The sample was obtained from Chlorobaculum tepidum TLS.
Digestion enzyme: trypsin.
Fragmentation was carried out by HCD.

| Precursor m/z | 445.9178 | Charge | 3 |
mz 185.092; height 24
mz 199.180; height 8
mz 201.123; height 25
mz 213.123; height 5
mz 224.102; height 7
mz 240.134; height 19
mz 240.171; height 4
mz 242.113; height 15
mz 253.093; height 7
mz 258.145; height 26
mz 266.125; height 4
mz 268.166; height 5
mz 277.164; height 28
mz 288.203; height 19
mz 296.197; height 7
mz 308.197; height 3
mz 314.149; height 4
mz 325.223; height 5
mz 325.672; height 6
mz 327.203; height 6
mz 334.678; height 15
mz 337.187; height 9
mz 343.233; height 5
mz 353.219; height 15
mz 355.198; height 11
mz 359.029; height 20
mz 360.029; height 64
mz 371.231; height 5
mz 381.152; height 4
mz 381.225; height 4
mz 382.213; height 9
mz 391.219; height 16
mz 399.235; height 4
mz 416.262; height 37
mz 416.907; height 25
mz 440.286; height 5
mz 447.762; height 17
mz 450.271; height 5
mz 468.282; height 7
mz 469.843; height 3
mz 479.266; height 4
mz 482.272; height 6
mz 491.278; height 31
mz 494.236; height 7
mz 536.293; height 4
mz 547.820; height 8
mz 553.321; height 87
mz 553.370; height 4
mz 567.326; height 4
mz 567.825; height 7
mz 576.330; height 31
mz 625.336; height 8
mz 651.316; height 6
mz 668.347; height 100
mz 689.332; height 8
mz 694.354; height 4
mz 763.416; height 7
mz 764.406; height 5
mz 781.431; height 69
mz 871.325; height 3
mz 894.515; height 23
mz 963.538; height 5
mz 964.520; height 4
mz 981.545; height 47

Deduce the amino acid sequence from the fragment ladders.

The precursor at m/z 445.9178 with charge 3+ has a neutral mass of 1334.732 Da.

Stepping through the y ions from the C-terminus, beginning from water plus a proton (19.018):
y2 288.203: +269.185 = tentatively L/I + R, order unknown
y3 416.262: +128.059 = Q
y4 553.321: +137.059 = H
y5 668.347: +115.026 = D
y6 781.431: +113.084 = L/I
y7 894.515: +113.084 = L/I
y8 981.545: +87.030 = S
Subtract the last y ion from the whole peptide (MH+): 354.19 = an open gap

b series, read from the N-terminus, beginning at a proton (1.007):
b2 185.092: +184.085 = tentatively P + S, order unknown
b3 242.113: +57.021 = G
b4 355.198: +113.085 = L/I

Partial sequence: (184.085 Da)GLSLLDHQ(269.185 Da). Read L as L or I.

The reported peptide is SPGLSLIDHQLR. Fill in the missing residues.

Gap 184.085 -> SP (184.085)
Gap 269.185 -> LR (269.185)
Whole peptide: calculated 1334.731 Da, measured 1334.732.

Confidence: secure, 99%
Matched peaks: 288.203: y2; 416.262: y3; 553.321: y4; 277.164: y4++; 668.347: y5; 334.678: y5++; 781.431: y6; 391.219: y6++; 894.515: y7; 447.762: y7++; 981.545: y8; 491.278: y8++; 547.820: y9++; 576.330: y10++; 416.907: y11+++; 185.092: b2; 242.113: b3; 355.198: b4; 399.235: y3-NH3; 536.293: y4-NH3; 651.316: y5-NH3; 325.672: y5-H2O++; 763.416: y6-H2O; 764.406: y6-NH3; 382.213: y6-H2O++; 963.538: y8-H2O; 964.520: y8-NH3; 482.272: y8-H2O++; 567.326: y10-H2O++; 224.102: b3-H2O; 337.187: b4-H2O; 327.203: a4; 201.123: internal LS; 240.134: internal GLS-H2O; 253.093: internal DH; 258.145: internal GLS; 266.125: internal HQ; 268.166: internal PGL; 371.231: internal GLSL; 381.152: internal DHQ; 468.282: internal PGLSL; 494.236: internal IDHQ